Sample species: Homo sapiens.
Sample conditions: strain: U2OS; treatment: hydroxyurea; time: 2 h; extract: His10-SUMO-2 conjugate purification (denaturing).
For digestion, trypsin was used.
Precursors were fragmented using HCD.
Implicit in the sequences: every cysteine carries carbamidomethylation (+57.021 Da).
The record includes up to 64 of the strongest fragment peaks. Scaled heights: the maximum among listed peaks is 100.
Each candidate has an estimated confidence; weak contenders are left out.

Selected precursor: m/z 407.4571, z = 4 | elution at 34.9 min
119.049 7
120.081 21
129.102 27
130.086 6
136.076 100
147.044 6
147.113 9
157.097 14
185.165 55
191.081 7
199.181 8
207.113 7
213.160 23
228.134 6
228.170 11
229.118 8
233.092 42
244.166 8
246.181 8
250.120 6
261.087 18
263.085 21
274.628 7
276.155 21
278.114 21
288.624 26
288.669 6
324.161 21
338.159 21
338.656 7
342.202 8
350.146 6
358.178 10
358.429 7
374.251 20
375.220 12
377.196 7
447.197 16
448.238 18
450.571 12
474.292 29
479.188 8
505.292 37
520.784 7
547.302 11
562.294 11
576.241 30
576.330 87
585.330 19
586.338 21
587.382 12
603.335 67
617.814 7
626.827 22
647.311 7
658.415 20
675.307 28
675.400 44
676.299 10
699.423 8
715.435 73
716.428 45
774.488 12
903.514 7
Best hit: YNPPDHEVVAMARK
Assignment confidence: almost certain
Chemical formula: C71H111N21O21S; Monoisotopic mass: 1625.7984 Da; Precursor mass error: +0.5 ppm; Explained intensity: 40%; Precursor neutral mass: 1625.799 Da; Order not fixed by the main ion series: Y1-N2, P4-D5, E7-V8, A12-R13
Assigned peaks:
129.102 → y1-H2O+
130.086 → y1-NH3+
136.076 → imm(Y)
147.113 → y1+
250.120 → a2+
261.087 → b2-NH3+
278.114 → b2+
288.669 → y5++
350.146 → int(PDH)
374.251 → y3+
447.197 → int(PPDH)
450.571 → y12+++
479.188 → int(PDHE)
505.292 → y4+
520.784 → y9++
576.241 → int(PPDHE)
576.330 → y5+
626.827 → y11++
675.307 → int(PPDHEV)
675.400 → y6+
903.514 → y8+